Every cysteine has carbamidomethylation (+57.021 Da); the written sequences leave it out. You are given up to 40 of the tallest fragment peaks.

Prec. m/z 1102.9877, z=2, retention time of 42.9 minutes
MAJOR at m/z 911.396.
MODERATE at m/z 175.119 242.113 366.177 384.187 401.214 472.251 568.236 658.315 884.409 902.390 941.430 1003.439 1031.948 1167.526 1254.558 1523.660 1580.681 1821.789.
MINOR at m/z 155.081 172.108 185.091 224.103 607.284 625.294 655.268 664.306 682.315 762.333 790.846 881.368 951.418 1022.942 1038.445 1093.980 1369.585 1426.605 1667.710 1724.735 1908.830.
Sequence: AAGPSPGSGPGDSPEGPEGEAPER
Estimated probability: 99%
Modified residues: none
Formula: C90H137N27O38
Precursor error: -0.4 ppm
Bond coverage: 18 of 23
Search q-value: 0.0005
From protein: Vacuolar protein sorting-associated protein 51 homolog (VPS51, Q9UID3)
Position in protein: 6-29
Observed mass: 2203.961 Da
Order not fixed by the main ion series: P14-E15, P17-E18, G19-E20, P22-E23
Peak annotations:
mz,ion
175.119,y1+
401.214,y3+
472.251,y4+
658.315,y6+
884.409,y8+
941.430,y9+
1167.526,y11+
1254.558,y12+
1369.585,y13+
1426.605,y14+
1523.660,y15+
762.333,y15++
1580.681,y16+
790.846,y16++
1667.710,y17+
1724.735,y18+
1821.789,y19+
911.396,y19++
1908.830,y20+
1003.439,y21++
1031.948,y22++
384.187,b5+
625.294,b8+
682.315,b9+
951.418,b12+
1038.445,b13+
902.390,y19-H2O++
1022.942,y22-H2O++
366.177,b5-H2O+
607.284,b8-H2O+
664.306,b9-H2O+
172.108,a3+
1093.980,prec-H2O++
155.081,internal GP
185.091,internal PS
224.103,internal GPS-H2O
242.113,internal GPS

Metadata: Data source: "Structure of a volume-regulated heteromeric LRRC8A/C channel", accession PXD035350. Organisms in this study: Homo sapiens and Mus musculus. The digesting enzyme was trypsin. The spectra were recorded on Orbitrap Exploris 480.